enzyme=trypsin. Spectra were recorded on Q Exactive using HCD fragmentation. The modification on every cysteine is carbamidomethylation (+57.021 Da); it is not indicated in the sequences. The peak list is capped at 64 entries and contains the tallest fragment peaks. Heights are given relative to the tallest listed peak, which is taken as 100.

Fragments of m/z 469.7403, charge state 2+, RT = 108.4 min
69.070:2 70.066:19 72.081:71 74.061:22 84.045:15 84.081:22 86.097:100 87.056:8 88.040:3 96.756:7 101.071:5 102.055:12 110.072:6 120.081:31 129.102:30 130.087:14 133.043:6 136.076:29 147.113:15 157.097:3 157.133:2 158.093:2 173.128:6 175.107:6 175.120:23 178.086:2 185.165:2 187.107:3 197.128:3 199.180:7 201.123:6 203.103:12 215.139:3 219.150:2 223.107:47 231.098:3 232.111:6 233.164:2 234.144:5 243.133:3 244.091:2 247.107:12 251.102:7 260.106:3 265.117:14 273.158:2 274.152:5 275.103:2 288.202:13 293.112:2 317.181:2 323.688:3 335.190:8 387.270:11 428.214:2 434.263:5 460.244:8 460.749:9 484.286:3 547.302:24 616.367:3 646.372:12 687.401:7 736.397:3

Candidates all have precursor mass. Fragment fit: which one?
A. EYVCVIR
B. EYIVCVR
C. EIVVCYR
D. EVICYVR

A, i.e. EYVCVIR. Matched b and y ions per candidate: 8 for A, 4 for B, 2 for C and 1 for D.

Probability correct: 98%
Fragment assignments: imm(L/I) 86.10, imm(V) 72.08, imm(Y) 136.08, y4 547.30, y1 175.12, imm(E-18) 84.05, a2 265.12, y2 288.20, y5 646.37, a1 102.06, y3 387.27, imm(C(cam)) 133.04, internal VC-28 232.11, y4^2 274.15, y5^2 323.69, internal VC 260.11, y1-17 158.09, b2 293.11, b2-18 275.10